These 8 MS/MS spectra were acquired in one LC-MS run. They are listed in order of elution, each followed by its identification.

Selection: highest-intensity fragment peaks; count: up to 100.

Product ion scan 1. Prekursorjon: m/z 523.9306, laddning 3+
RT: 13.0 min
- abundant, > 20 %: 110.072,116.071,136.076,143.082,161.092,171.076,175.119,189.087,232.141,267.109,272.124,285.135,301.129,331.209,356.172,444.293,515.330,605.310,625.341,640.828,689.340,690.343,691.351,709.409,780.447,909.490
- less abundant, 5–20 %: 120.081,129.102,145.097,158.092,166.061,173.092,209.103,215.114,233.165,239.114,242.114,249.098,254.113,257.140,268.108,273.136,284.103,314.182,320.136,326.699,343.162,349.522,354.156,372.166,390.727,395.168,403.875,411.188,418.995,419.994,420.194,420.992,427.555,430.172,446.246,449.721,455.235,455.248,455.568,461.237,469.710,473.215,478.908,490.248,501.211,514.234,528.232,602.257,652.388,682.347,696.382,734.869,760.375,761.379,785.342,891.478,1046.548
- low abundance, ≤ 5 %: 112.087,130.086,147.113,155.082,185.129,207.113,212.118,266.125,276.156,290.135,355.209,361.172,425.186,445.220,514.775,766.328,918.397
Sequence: TSTAYHEAGHAIVGR
P(correct): 0.99
Peak labels: 110.072 (H immonium) | 515.330 (y5) | 780.447 (y8) | 161.092 (a2) | 909.490 (y9) | 444.293 (y4) | 189.087 (b2) | 331.209 (y3) | 691.351 (y13^2+) | 605.310 (y11^2+) | 709.409 (y7) | 301.129 (internal YH) | 272.124 (b3-18) | 136.076 (Y immonium) | 267.109 (internal HE) | 171.076 (b2-18) | 175.119 (y1) | 232.141 (y2) | 640.828 (y12^2+) | 326.699 (y6^2+) | 652.388 (y6) | 461.237 (y13^3+) | 209.103 (internal HA) | 734.869 (y14^2+) | 430.172 (internal YHE) | 173.092 (internal TA) | 1046.548 (y10) | 372.166 (internal AYH) | 145.097 (internal TA-28) | 490.248 (y14^3+) | 501.211 (internal AYHE) | 273.136 (internal YH-28) | 390.727 (y8^2+) | 343.162 (b4-18) | 528.232 (b10^2+) | 427.555 (y12^3+) | 158.092 (y1-17) | 239.114 (internal HE-28) | 215.114 (y2-17) | 455.248 (y9^2+) | 446.246 (y9-18^2+) | 249.098 (internal HE-18) | 395.168 (internal HEAG) | 473.215 (internal TAYH) | 314.182 (y3-17) | 891.478 (y9-18) | 682.347 (y13-18^2+) | 290.135 (b3) | 355.209 (y7^2+) | 361.172 (b4) | 155.082 (internal TA-18) | 918.397 (b9) | 266.125 (internal AGH) | 112.087 (R-17 immonium) | 514.775 (y10-18^2+) | 185.129 (internal AI)

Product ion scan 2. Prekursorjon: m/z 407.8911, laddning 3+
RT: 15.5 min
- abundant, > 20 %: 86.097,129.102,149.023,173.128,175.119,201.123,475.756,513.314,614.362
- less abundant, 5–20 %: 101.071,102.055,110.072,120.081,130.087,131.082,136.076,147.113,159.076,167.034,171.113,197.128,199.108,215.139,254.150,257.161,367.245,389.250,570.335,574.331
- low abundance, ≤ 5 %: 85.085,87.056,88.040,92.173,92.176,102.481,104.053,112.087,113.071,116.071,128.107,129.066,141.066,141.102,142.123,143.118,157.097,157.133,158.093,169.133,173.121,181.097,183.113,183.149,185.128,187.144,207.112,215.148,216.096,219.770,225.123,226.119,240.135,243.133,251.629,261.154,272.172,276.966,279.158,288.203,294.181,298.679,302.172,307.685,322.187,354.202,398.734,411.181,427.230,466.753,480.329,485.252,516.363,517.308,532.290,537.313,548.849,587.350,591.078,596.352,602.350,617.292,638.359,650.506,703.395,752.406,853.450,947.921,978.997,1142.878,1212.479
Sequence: ASLPTNTSKFR
P(correct): 0.99
Peak labels: 86.097 (L/I immonium) | 475.756 (y8^2+) | 175.119 (y1) | 120.081 (F immonium) | 159.076 (b2) | 131.082 (a2) | 254.150 (b3-18) | 427.230 (y7^2+) | 853.450 (y7) | 752.406 (y6) | 87.056 (N immonium) | 158.093 (y1-17) | 537.313 (y4) | 638.359 (y5) | 322.187 (y2) | 466.753 (y8-18^2+) | 141.066 (b2-18) | 112.087 (R-17 immonium)

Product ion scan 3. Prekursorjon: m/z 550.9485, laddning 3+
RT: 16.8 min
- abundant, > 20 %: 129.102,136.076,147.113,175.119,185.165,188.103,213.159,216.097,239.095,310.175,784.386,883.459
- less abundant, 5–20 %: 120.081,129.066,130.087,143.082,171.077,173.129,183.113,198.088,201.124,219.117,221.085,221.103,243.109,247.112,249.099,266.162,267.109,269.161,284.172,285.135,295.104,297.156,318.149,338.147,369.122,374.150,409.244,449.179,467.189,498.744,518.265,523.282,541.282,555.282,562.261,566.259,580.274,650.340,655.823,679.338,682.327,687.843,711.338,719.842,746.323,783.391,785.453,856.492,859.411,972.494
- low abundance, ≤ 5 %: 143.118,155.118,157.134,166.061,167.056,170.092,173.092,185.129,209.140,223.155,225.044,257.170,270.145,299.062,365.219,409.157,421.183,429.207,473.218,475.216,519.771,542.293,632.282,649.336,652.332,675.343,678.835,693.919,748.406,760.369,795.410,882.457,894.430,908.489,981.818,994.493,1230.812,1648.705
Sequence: LVEAEHLLNSNM[+15.9949]HK
P(correct): 0.99
Peak labels: 185.165 (a2) | 147.113 (y1) | 129.102 (y1-18) | 213.159 (b2) | 679.338 (b6) | 859.411 (y7) | 130.087 (y1-17) | 711.338 (y12-17^2+) | 719.842 (y12^2+) | 687.843 (y12-64^2+) | 972.494 (y8) | 467.189 (internal EAEH) | 555.282 (y9^2+) | 338.147 (internal AEH) | 682.327 (y6-64) | 284.172 (y2) | 523.282 (y9-64^2+) | 746.323 (y6) | 266.162 (y2-18) | 632.282 (y5) | 760.369 (y13-18^2+) | 795.410 (y7-64) | 429.207 (internal LNSN)

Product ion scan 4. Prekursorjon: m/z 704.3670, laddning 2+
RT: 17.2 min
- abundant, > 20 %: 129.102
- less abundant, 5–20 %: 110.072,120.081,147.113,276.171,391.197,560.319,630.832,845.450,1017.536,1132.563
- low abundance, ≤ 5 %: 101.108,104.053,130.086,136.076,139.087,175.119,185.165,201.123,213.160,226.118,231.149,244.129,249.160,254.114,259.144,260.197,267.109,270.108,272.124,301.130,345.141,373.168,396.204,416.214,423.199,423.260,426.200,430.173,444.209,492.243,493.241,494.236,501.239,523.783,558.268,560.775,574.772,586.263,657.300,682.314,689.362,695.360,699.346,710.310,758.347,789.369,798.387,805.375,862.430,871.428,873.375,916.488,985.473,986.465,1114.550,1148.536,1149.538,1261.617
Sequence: FKDTAGVEHYIK
P(correct): 0.99
Peak labels: 129.102 (y1-18) | 120.081 (F immonium) | 276.171 (b2) | 1132.563 (y10) | 147.113 (y1) | 391.197 (b3) | 110.072 (H immonium) | 845.450 (y7) | 560.319 (y4) | 630.832 (y11^2+) | 1017.536 (y9) | 260.197 (y2) | 916.488 (y8) | 136.076 (Y immonium) | 130.086 (y1-17) | 493.241 (b9^2+) | 423.260 (y3) | 259.144 (b2-17) | 689.362 (y5) | 301.130 (internal HY) | 574.772 (b10^2+) | 244.129 (internal KD) | 267.109 (internal EH) | 695.360 (parent-18^2+) | 1114.550 (y10-18) | 985.473 (b9) | 423.199 (internal GVEH) | 430.173 (internal EHY) | 416.214 (internal KDTA) | 558.268 (y10-17^2+) | 1149.538 (b10 M+1) | 101.108 (K immonium) | 1261.617 (b11) | 492.243 (b4) | 345.141 (internal DTAG) | 1148.536 (b10)

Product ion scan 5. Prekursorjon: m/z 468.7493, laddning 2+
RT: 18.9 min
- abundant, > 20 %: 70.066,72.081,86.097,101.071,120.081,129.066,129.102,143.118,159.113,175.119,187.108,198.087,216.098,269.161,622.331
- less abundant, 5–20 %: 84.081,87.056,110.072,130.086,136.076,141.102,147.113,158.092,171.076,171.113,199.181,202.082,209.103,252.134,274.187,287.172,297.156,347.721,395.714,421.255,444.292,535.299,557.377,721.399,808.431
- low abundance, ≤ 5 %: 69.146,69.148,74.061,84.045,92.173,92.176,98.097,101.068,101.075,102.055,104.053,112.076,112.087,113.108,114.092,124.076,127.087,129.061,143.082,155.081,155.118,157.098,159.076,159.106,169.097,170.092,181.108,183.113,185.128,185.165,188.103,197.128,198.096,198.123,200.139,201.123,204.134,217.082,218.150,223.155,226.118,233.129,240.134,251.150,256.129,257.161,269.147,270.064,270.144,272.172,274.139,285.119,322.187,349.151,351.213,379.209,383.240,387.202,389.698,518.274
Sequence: GASVSNFVR
P(correct): 0.99
Peak labels: 159.113 (internal SV-28) | 72.081 (V immonium) | 101.071 (a2) | 622.331 (y5) | 129.066 (b2) | 175.119 (y1) | 216.098 (b3) | 198.087 (b3-18) | 120.081 (F immonium) | 187.108 (internal SV) | 297.156 (b4-18) | 535.299 (y4) | 395.714 (y7-18^2+) | 274.187 (y2) | 421.255 (y3) | 808.431 (y7) | 721.399 (y6) | 202.082 (internal SN) | 158.092 (y1-17) | 87.056 (N immonium) | 188.103 (a3) | 169.097 (internal SV-18) | 257.161 (y2-17) | 349.151 (internal SNF) | 112.087 (R-17 immonium) | 518.274 (y4-17) | 159.076 (internal AS) | 274.139 (internal SVS) | 256.129 (internal SVS-18)

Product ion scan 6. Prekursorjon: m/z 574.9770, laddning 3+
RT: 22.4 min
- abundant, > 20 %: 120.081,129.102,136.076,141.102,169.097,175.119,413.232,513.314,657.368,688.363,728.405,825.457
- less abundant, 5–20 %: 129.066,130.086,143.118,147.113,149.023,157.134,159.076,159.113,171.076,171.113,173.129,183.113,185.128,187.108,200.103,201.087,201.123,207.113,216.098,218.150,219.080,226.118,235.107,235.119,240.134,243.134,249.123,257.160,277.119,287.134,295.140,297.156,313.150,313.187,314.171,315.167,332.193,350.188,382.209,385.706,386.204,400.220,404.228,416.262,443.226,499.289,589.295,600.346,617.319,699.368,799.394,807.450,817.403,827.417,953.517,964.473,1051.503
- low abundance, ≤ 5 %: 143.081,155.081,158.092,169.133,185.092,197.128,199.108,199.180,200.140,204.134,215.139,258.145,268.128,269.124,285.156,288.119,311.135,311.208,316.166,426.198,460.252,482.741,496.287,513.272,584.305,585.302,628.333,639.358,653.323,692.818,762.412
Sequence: VSQALEAAGAPAGSPAAVR
P(correct): 0.99
Peak labels: 825.457 (y9) | 657.368 (y7) | 728.405 (y8) | 413.232 (y9^2+) | 513.314 (y5) | 169.097 (b2-18) | 175.119 (y1) | 226.118 (internal GAP) | 187.108 (b2) | 313.150 (internal PAGS) | 287.134 (internal SQA) | 159.113 (a2) | 600.346 (y6) | 216.098 (internal SQ) | 953.517 (y11) | 699.368 (b7) | 386.204 (b4) | 200.103 (internal QA) | 157.134 (internal AL-28) | 129.066 (internal AG) | 185.128 (internal AL) | 416.262 (y4) | 240.134 (internal APA) | 404.228 (y9-18^2+) | 499.289 (b5) | 257.160 (y5^2+) | 314.171 (internal ALE) | 143.118 (internal AV-28) | 297.156 (b3-18) | 243.134 (internal LE) | 807.450 (y9-18) | 315.167 (b3) | 201.087 (internal EA) | 171.113 (internal AV) | 313.187 (internal QAL) | 400.220 (internal SQAL) | 628.333 (b6) | 215.139 (internal LE-28) | 185.092 (internal SP) | 158.092 (y1-17) | 639.358 (y7-18) | 269.124 (internal SQA-18) | 496.287 (y5-17) | 143.081 (internal AA)

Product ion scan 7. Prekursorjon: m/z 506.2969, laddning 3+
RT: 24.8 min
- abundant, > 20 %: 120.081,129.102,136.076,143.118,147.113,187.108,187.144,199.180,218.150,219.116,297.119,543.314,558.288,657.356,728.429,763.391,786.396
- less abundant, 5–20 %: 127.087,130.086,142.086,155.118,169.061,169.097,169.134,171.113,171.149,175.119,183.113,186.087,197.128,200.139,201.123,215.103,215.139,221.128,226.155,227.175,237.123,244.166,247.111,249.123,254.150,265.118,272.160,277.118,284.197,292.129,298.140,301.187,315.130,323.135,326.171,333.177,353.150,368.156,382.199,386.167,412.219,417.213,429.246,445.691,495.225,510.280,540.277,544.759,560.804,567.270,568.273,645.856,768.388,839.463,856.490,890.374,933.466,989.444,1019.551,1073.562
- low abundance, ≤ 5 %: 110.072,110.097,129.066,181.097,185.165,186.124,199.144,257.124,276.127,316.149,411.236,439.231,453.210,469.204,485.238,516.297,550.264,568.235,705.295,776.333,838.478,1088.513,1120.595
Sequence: IIGLTYQGKPIDAK
P(correct): 0.99
Peak labels: 199.180 (a2) | 218.150 (y2) | 129.102 (y1-18) | 543.314 (y5) | 136.076 (Y immonium) | 147.113 (y1) | 728.429 (y7) | 227.175 (b2) | 272.160 (y5^2+) | 645.856 (y12^2+) | 130.086 (y1-17) | 201.123 (y2-17) | 560.804 (y10^2+) | 333.177 (y3) | 326.171 (internal PID) | 839.463 (y8-17) | 1019.551 (y9) | 856.490 (y8) | 510.280 (y9^2+) | 284.197 (b3) | 200.139 (y2-18) | 411.236 (internal QGKP) | 1120.595 (y10) | 838.478 (y8-18) | 316.149 (y3-17)

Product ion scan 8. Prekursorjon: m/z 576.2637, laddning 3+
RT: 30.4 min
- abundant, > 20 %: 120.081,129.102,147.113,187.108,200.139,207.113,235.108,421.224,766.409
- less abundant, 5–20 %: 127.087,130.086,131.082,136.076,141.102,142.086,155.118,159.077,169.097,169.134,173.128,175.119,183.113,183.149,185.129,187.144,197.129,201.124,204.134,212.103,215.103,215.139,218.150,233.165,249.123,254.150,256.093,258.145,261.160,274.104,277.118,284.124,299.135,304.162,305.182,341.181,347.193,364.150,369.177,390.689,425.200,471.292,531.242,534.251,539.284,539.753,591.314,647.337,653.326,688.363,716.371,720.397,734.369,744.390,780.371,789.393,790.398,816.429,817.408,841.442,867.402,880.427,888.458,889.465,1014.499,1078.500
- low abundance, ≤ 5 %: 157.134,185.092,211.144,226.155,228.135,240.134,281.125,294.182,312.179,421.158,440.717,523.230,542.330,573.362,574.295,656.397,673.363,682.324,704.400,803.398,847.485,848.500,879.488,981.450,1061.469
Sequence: DVSFEAPNSPNM[+15.9949]FQK
P(correct): 0.90
Peak labels: 187.108 (a2) | 120.081 (F immonium) | 129.102 (y1-18) | 147.113 (y1) | 215.103 (b2) | 130.086 (y1-17) | 780.371 (y6) | 364.150 (internal SFE) | 716.371 (y6-64) | 539.753 (y9^2+) | 867.402 (y7) | 258.145 (y2-17) | 299.135 (internal PNS) | 284.124 (b3-18) | 390.689 (y6^2+) | 1078.500 (y9) | 1014.499 (y9-64) | 531.242 (y9-17^2+) | 425.200 (y7-18^2+) | 1061.469 (y9-17) | 281.125 (internal PNS-18) | 981.450 (y8)
Likely co-fragmented peptide: VPLPPLTEER, 2+, precursor 575.83. Ions: 175.119 (y1) | 197.129 (b2) | 304.162 (y2) | 534.251 (y4) | 647.337 (y5) | 744.390 (y6) | 841.442 (y7)

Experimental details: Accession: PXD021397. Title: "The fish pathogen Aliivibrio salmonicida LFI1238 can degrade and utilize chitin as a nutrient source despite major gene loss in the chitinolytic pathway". The material is from Aliivibrio salmonicida LFI1238. Sample conditions: strain: LFI1238; medium: minimal medium with 1% beta-chitin as sole carbon source; time: mid-exponential phase. The digestion used trypsin. Spectra were acquired by HCD fragmentation; the instrument was Q Exactive.